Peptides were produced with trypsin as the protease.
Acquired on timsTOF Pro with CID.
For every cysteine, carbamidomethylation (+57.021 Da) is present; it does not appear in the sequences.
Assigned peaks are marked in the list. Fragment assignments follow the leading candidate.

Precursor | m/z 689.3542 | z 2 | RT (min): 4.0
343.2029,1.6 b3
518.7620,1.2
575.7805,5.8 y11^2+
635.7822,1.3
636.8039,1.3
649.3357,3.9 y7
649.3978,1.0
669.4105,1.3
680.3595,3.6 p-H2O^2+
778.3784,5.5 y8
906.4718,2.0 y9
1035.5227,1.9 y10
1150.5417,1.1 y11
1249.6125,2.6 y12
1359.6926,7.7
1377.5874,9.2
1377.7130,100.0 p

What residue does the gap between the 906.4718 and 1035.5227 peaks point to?
That is a gap of 129.0509, so it matches glutamate (E) (residue mass 129.0426).

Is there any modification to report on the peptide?
No, none.

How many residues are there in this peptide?
Length: 13 residues.

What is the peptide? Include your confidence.
  KVDEKEGTTTGGR: 0.99

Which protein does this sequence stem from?
Thylakoid soluble phosphoprotein (F13I12.120, Q9SD66), residues 57 to 69; number of other genes with the same peptide: 2.

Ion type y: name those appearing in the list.
y7, y8, y9, y10, y11 and y12.

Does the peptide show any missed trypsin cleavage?
The sequence shows 2: after K1 and K5.

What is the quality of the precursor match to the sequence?
The expected m/z is 689.3521, making the error +3.1 ppm.